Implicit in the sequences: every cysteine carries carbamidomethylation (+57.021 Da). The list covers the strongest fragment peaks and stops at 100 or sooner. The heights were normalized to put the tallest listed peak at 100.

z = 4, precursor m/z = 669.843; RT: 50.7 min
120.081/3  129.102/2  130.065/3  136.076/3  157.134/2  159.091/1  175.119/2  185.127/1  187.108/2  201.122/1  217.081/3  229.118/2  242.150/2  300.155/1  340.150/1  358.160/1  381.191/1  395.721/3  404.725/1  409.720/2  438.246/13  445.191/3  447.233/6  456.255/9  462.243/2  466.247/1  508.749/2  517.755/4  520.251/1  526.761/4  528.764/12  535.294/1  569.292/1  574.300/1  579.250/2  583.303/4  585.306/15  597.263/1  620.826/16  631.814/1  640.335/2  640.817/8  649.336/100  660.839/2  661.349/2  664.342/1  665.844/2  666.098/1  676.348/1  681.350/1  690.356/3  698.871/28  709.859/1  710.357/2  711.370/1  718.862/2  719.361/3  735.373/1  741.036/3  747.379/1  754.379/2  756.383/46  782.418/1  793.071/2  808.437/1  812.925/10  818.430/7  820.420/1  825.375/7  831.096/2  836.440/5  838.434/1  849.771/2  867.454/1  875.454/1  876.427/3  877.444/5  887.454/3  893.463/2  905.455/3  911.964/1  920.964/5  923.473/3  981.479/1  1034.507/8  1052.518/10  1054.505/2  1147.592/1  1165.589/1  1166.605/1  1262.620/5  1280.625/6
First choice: EGLRPPWSELDVGALYPFSRSGSR [0.99]
Modified residues: none
Theoretical neutral mass: 2675.3456 Da
Backbone bonds with an ion: 15 of 23
Measured neutral mass: 2675.343 Da
Residues the ladder does not order: G2-L3, P5-W7, P17-F18, S19-S23
Fragment matches:
m/z 120.08: immonium F
m/z 136.08: immonium Y
m/z 157.13: int. AL-CO
m/z 159.09: immonium W
m/z 175.12: y1
m/z 185.13: int. AL
m/z 201.12: int. LD-CO
m/z 217.08: int. SE
m/z 229.12: int. LD
m/z 242.15: int. GAL
m/z 300.16: b3
m/z 340.15: int. ELD-H2O
m/z 358.16: int. ELD
m/z 381.19: int. PPW
m/z 409.72: b7-H2O^2
m/z 438.25: b4-H2O
m/z 445.19: int. SELD
m/z 447.23: y8^2
m/z 456.26: b4
m/z 462.24: b8^2
m/z 466.25: y13^3
m/z 517.76: b9-H2O^2
m/z 520.25: y9-NH3^2
m/z 526.76: b9^2
m/z 528.76: y9^2
m/z 535.29: b5-H2O
m/z 574.30: b10-H2O^2
m/z 583.30: b10^2
m/z 585.31: y10^2
m/z 597.26: int. PPWSE
m/z 620.83: y11^2
m/z 631.81: b11-H2O^2
m/z 640.34: y12-H2O^2
m/z 640.82: b11^2
m/z 649.34: y6
m/z 681.35: b12-H2O^2
m/z 690.36: b12^2
m/z 698.87: y13^2
m/z 709.86: b13-H2O^2
m/z 710.36: b13-H2O^2 isotope
m/z 718.86: b13^2
m/z 719.36: b13^2 isotope
m/z 741.04: y20^3
m/z 747.38: y14-H2O^2
m/z 754.38: b14^2
m/z 756.38: y14^2
m/z 793.07: y21^3
m/z 812.93: y15^2
m/z 818.43: b7-H2O
m/z 836.44: b7
m/z 849.77: y23^3
m/z 875.45: y8-H2O
m/z 876.43: y8-NH3
m/z 877.44: y16^2
m/z 893.46: y8
m/z 905.46: b8-H2O
m/z 911.96: y17-H2O^2
m/z 920.96: y17^2
m/z 923.47: b8
m/z 1034.51: b9-H2O
m/z 1052.52: b9
m/z 1147.59: b10-H2O
m/z 1165.59: b10
m/z 1262.62: b11-H2O
m/z 1280.63: b11

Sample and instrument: Sample details: run type: standard. Precursor fragmentation: HCD. The peptides are synthetic standards.